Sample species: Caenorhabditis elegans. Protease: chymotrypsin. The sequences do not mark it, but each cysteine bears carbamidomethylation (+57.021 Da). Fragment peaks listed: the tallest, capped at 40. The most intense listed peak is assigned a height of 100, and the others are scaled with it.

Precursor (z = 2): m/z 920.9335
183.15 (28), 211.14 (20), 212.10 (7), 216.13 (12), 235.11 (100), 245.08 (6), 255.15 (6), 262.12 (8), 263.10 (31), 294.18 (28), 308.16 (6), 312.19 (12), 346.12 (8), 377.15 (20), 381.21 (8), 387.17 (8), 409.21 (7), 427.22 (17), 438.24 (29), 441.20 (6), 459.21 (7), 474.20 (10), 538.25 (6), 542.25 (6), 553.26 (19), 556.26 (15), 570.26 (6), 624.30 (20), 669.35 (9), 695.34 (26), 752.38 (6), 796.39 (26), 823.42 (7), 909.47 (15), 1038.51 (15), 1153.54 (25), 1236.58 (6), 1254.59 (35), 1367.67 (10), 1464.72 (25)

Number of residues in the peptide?
Length: 17 residues.

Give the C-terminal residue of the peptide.
Phenylalanine, written F.

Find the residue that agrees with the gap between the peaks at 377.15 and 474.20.
A residue mass of 97.05, that of proline (P), matches the observed gap of 97.05.

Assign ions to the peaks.
y2: 294.18
y3: 381.21
y4: 438.24
y5: 553.26
y6: 624.30
y7: 695.34
y8: 796.39
y9: 909.47
y10: 1038.51
y11: 1153.54
y12: 1254.59
y13: 1367.67
y14: 1464.72
b2: 263.10
b3: 377.15
b4: 474.20
y12-H2O: 1236.58
b5-NH3: 570.26
a2: 235.11
internal PL-CO: 183.15
internal PL: 211.14
internal NP: 212.10
internal SK: 216.13
internal DE: 245.08
internal FN: 262.12
internal PLT: 312.19
internal TDE: 346.12
internal PLTD: 427.22
internal LTDE: 459.21
internal PLTDE: 556.26
internal PLTDEL: 669.35

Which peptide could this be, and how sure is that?
DFNPLTDELTAADGSKF, 99%